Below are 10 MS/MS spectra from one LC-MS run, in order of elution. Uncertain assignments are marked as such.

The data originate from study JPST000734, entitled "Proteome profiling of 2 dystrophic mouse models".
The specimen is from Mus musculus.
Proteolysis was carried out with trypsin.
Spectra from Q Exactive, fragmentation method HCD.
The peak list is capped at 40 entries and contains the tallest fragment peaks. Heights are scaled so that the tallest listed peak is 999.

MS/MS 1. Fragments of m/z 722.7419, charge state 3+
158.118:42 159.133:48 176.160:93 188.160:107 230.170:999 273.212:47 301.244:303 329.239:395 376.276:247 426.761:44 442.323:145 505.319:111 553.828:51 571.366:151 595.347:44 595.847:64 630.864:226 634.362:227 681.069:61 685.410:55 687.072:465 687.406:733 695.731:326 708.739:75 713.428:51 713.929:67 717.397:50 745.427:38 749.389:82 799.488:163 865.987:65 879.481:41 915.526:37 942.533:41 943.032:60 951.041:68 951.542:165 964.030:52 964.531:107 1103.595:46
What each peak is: cleaved tag = 230.170, b1 = 329.239, a1 = 301.244, y1 = 376.276, y3 = 634.362, b3 = 571.366, b2 = 442.323, y2 = 505.319, y4 = 749.389, b4 = 685.410, y5 2+ = 553.828
Peptide call: [TMT6plex]-VIENRAM[Oxidation]K[TMT6plex]DEEK[TMT6plex] isolated at M+1 (confidence 65%); alternatively [TMT6plex]-VIEN[Deamidated]RAM[Oxidation]K[TMT6plex]DEEK[TMT6plex] (confidence 25%)

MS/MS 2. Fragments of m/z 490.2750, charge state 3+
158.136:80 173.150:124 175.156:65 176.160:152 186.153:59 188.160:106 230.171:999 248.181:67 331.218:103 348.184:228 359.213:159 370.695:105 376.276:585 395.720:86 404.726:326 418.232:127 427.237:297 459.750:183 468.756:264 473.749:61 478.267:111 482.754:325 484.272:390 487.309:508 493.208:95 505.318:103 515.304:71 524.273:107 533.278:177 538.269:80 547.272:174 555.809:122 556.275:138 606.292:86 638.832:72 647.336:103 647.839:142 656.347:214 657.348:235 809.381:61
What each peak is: no assignments
Peptide call: not identified

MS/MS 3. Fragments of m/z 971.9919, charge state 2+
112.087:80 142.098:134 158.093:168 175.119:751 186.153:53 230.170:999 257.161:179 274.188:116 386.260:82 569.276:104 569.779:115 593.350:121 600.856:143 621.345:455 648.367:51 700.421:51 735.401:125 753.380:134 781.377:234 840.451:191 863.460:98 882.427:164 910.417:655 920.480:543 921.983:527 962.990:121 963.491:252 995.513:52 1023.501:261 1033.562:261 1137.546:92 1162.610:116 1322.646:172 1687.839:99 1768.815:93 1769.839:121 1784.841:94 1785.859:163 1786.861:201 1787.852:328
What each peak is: cleaved tag = 230.170, y1 = 175.119, b4 = 910.417, y10 = 920.480, b2 = 621.345, y11 = 1033.562, b5 = 1023.501, precursor-H2O 2+ iso1 = 963.491, b3 = 781.377, y2-NH3 = 257.161, y13 = 1322.646, y1-NH3 = 158.093, a4 = 882.427, a3 = 753.380, y7 = 735.401, a2 = 593.350, precursor-H2O 2+ = 962.990, y2 = 274.188, y12 = 1162.610, b7 2+ iso1 = 569.779, b7 2+ = 569.276, y9 = 863.460, b7 = 1137.546, imm(R-NH3) = 112.087, a5 = 995.513, y6 = 648.367
Peptide call: [TMT6plex]-YK[Succinyl]C[Carbamidomethyl]EIGGASSSSIVR (confidence 90%)

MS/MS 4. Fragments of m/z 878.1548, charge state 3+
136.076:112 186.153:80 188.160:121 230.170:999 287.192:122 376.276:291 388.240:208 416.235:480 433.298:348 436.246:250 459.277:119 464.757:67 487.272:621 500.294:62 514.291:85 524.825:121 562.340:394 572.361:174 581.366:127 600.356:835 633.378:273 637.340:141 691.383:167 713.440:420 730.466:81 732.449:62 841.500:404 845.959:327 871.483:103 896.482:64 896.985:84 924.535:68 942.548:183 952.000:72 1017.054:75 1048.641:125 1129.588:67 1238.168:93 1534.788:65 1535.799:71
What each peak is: cleaved tag = 230.170, b4 = 600.356, b3 = 487.272, b2 = 416.235, b5 = 713.440, b6 = 841.500, y3 = 562.340, y2 = 433.298, y10 2+ = 845.959, y1 = 376.276, a2 = 388.240, b7 = 942.548, y6-H2O 2+ = 572.361, y4 = 691.383, y6 2+ = 581.366, y5 = 1048.641, b1 = 287.192, y5 2+ = 524.825, a3 = 459.277, y11 2+ iso1 = 896.985, y13 2+ = 1017.054, y12-NH3 2+ = 952.000, b7-H2O = 924.535, y11 2+ = 896.482
Peptide call: [TMT6plex]-GEALLQTPE[Methyl]C[Carbamidomethyl]EIK[TMT6plex]EEGK[TMT6plex] (confidence 45%); alternatively [TMT6plex]-GEALLQTPEC[Carbamidomethyl]E[Methyl]IK[TMT6plex]EEGK[TMT6plex] (confidence 45%)

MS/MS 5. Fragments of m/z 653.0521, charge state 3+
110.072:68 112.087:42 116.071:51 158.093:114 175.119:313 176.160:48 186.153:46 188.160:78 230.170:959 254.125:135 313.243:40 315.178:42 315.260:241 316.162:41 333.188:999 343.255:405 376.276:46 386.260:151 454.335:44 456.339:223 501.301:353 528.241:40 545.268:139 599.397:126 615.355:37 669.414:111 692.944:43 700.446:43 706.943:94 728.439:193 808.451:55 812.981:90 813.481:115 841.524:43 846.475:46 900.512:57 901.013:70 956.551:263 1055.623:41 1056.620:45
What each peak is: y3 = 333.188, cleaved tag = 230.170, b1 = 343.255, y7 2+ = 501.301, y1 = 175.119, b6 = 956.551, a1 = 315.260, b2 = 456.339, b4 = 728.439, y5 = 545.268, b3 = 599.397, b10 2+ iso1 = 813.481, y1-NH3 = 158.093, int(DVK[TMT6plex]P) = 669.414, b8 2+ = 706.943, b10 2+ = 812.981, b7 iso1 = 1056.620, a4 = 700.446, b5 = 841.524, y3-H2O = 315.178, imm(R-NH3) = 112.087, b7 = 1055.623, y3-NH3 = 316.162, y5-NH3 = 528.241, y9 2+ = 615.355
Peptide call: [TMT6plex]-IIE[Methyl]ELDVK[TMT6plex]PDGTR (confidence 90%)

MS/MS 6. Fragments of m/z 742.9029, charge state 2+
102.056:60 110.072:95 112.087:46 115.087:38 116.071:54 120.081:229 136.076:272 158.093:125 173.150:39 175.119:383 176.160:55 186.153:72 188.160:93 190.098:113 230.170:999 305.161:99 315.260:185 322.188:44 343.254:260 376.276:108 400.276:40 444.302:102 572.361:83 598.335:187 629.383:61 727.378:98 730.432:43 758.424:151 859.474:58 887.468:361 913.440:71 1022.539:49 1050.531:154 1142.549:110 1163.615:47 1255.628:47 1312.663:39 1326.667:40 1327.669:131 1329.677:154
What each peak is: cleaved tag = 230.170, y1 = 175.119, b6 = 887.468, imm(Y) = 136.076, b1 = 343.254, imm(F) = 120.081, y4 = 598.335, a1 = 315.260, b7 = 1050.531, b5 = 758.424, y1-NH3 = 158.093, y9 = 1142.549, b2 = 444.302, y2-NH3 = 305.161, y5 = 727.378, b3 = 572.361, y7 = 913.440, b4 = 629.383, imm(E) = 102.056, a6 = 859.474, a7 = 1022.539, b8 = 1163.615, imm(R-NH3) = 112.087, y2 = 322.188, a5 = 730.432
Peptide call: [TMT6plex]-LTQGEEYLFR (confidence 99%)

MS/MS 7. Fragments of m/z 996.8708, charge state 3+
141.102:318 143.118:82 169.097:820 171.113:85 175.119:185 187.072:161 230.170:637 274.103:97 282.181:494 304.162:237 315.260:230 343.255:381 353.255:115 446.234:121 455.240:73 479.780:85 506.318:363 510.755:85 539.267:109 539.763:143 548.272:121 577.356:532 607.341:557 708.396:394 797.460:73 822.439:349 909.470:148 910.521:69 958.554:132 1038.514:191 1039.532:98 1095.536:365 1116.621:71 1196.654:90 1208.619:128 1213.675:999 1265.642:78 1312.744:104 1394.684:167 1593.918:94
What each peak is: y9 = 1213.675, int(PA) = 169.097, cleaved tag = 230.170, y9 2+ = 607.341, b3 = 577.356, int(PAL) = 282.181, b4 = 708.396, b1 = 343.255, b8 = 1095.536, b2 = 506.318, b5 = 822.439, int(PA-CO) = 141.102, y2 = 304.162, a1 = 315.260, b7 = 1038.514, y1 = 175.119, b11 = 1394.684, int(EG) = 187.072, b6 = 909.470, y6 = 958.554, b9 = 1208.619, y10 = 1312.744, int(SEG) = 274.103, y13 = 1593.918, y9-NH3 = 1196.654, y6 2+ = 479.780, int(GL) = 171.113, int(GL-CO) = 143.118, b10 = 1265.642, y13 2+ = 797.460, y8 = 1116.621
Peptide call: [TMT6plex]-IYAMNSEGLGEPALVPGTPK[TMT6plex]AEER isolated at M+1 (confidence 99%)

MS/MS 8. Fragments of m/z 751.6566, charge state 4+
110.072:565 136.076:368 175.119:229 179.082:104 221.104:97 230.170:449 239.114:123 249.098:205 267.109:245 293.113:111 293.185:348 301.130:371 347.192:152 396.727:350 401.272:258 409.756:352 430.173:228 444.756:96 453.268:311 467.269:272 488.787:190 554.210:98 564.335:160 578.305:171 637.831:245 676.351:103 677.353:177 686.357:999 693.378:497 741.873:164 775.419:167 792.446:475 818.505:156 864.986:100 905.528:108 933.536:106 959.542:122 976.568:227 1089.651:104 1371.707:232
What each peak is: cleaved tag = 230.170, y1 = 175.119, y5 = 578.305
Peptide call: [TMT6plex]-K[TMT6plex]FPNQEDFK[TMT6plex]DMIEDAGFQR isolated at M+1 (confidence 45%); alternatively [TMT6plex]-QHSNSNM[Oxidation]VIMLIGNK[TMT6plex]SDLESRR (confidence 15%); alternatively something unlisted (confidence 40%)

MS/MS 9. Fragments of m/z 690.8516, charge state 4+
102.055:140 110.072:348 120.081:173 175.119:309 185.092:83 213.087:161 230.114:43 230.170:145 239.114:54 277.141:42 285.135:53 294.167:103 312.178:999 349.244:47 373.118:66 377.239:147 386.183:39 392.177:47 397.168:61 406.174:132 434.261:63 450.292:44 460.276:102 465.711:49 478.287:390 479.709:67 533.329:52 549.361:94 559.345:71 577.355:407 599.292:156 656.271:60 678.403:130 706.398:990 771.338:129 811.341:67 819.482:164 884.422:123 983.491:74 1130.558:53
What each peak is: y2 = 312.178, b4 = 706.398, b3 = 577.355, b2 = 478.287, imm(H) = 110.072, y1 = 175.119, imm(F) = 120.081, b5 = 819.482, int(PD) = 213.087, y5 = 599.292, b1 = 377.239, cleaved tag = 230.170, imm(E) = 102.055, a4 = 678.403, y7 = 771.338, y8 = 884.422, y2-H2O = 294.167, b2-H2O = 460.276, a3 = 549.361, int(PD-CO) = 185.092, y9 = 983.491, b3-H2O = 559.345, int(PDC[Carbamidomethyl]) = 373.118, int(TH) = 239.114, int(HF) = 285.135, y10 = 1130.558, a1 = 349.244, a2 = 450.292, int(THF) = 386.183
Peptide call: [TMT6plex]-FTVELPDC[Carbamidomethyl]SLTHFVLGDATDHR isolated at M+1 (confidence 99%)

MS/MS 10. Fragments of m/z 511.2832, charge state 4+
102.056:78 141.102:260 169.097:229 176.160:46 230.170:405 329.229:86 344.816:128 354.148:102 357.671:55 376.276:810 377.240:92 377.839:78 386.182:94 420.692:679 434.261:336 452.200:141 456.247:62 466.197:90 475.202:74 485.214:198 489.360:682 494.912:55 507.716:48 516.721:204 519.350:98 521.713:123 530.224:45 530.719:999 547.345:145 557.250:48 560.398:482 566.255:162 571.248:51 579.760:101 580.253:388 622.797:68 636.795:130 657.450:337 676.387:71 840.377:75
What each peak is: y1 = 376.276, y2 = 489.360, y3 = 560.398, cleaved tag = 230.170, y4 = 657.450, b2 = 434.261, b3 = 547.345, a3 = 519.350, b1 = 377.240, y4 2+ = 329.229, imm(E) = 102.056
Peptide call: [TMT6plex]-FGLEGC[Carbamidomethyl]EVLIPALK[TMT6plex] and a calcium ion in place of two protons (+37.947 Da), position not fixed by the fragments (confidence 90%)